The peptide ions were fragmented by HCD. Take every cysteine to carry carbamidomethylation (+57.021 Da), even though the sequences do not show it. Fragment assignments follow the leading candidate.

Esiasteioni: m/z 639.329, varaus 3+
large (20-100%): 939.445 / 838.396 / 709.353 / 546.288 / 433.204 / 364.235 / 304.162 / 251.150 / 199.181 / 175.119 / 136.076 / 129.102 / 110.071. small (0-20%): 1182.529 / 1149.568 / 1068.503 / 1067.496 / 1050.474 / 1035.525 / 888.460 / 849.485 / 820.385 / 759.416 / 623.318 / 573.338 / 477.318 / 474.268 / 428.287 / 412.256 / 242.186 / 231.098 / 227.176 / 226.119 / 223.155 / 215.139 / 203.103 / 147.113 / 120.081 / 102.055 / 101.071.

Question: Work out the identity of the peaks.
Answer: 709.35 [y5] | 199.18 [a2] | 546.29 [y4] | 110.07 [imm. H] | 838.40 [y6] | 364.24 [b3] | 251.15 [int(LH)] | 939.45 [y7] | 304.16 [y2] | 433.20 [y3] | 136.08 [imm. Y] | 175.12 [y1] | 223.16 [int(LH-CO)] | 227.18 [b2] | 102.06 [imm. E] | 477.32 [b4] | 231.10 [int(TE)] | 849.49 [b7] | 242.19 [int(LK)] | 203.10 [int(TE-CO)] | 101.07 [imm. Q] | 1050.47 [y8-NH3] | 1182.53 [y9] | 1068.50 [y8 M+1] | 820.39 [y6-H2O] | 1067.50 [y8]

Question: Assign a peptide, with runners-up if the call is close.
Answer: ILHLKEDQTEYLEER (confidence 99%)

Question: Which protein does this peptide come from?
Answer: Heat shock protein HSP 90-alpha (HSP90AA1, P07900), residues 187 to 201; the same sequence is also encoded elsewhere (other genes: 3).

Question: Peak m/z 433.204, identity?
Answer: The ion at m/z 433.204 is y3, corresponding to the last 3 residues (EER), charge 1+.

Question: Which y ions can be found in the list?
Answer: y1, y2, y3, y4, y5, y6, y7, y8 and y9.